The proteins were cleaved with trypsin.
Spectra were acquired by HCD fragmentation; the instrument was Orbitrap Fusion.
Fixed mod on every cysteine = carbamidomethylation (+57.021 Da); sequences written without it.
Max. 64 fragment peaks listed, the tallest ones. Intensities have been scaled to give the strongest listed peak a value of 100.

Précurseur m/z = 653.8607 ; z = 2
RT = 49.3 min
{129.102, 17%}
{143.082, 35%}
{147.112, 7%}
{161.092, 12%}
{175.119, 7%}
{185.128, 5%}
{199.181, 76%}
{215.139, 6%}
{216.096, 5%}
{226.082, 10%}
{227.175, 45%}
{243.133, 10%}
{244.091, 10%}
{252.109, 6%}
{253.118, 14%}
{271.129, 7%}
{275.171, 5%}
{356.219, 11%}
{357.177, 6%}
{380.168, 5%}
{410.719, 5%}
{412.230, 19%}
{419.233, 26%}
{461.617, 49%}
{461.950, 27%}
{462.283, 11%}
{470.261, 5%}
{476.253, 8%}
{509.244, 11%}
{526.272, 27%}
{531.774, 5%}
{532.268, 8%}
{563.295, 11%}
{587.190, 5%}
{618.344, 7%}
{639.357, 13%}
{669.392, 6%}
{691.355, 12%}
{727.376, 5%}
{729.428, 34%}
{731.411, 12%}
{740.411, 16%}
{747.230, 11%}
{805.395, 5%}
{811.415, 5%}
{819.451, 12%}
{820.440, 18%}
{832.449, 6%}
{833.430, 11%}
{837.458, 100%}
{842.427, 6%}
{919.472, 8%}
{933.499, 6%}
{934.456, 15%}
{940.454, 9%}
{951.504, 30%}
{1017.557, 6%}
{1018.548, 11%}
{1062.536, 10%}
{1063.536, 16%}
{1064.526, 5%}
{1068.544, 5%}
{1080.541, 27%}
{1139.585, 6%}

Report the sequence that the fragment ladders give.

Precursor (2+) at m/z 653.8607: neutral mass 1305.707 Da.

y ladder from the C-terminus, baseline water + proton = 19.018:
y1 147.112: +128.094 = K
y2 275.171: +128.059 = Q
y3 412.230: +137.059 = H
y4 526.272: +114.042 = N
y5 639.357: +113.085 = L/I
y6 740.411: +101.054 = T
y7 837.458: +97.047 = P
y8 951.504: +114.046 = N
y9 1080.541: +129.037 = E
Gap between the last y ion and the whole peptide (MH+): 226.17 = a mass that would fit L/I + L/I

We read the b series from the N-terminus, starting from a proton (1.007):
b2 227.175: +226.168 = a mass that would fit L/I + L/I
b3 356.219: +129.044 = E
b4 470.261: +114.042 = N

Partial sequence: <gap 226.168>ENPTLNHQK. Leu and Ile weigh the same, so both are written L.

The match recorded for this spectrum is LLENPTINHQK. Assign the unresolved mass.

226.168 Da is LL, whose residues add up to 226.168.
Calculated mass 1305.704 Da; observed 1305.707 Da.

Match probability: 99%
Peak labels: 147.112 is y1 +K, 275.171 is y2 +Q, 412.230 is y3 +H, 526.272 is y4 +N, 639.357 is y5 +I, 740.411 is y6 +T, 837.458 is y7 +P, 419.233 is y7 2+, 951.504 is y8 +N, 476.253 is y8 2+, 1080.541 is y9 +E, 227.175 is b2 +LL, 356.219 is b3 +E, 470.261 is b4 +N, 129.102 is y1-H2O, 509.244 is y4-NH3, 819.451 is y7-H2O, 820.440 is y7-NH3, 410.719 is y7-NH3 2+, 933.499 is y8-H2O, 1062.536 is y9-H2O, 531.774 is y9-H2O 2+, 532.268 is y9-NH3 2+, 199.181 is a2, 215.139 is int(TI), 216.096 is int(EN-CO), 226.082 is int(EN-H2O), 243.133 is int(LE), 244.091 is int(EN), 252.109 is int(NH), 357.177 is int(LEN), 380.168 is int(NHQ), 563.295 is int(PTINH), 691.355 is int(PTINHQ)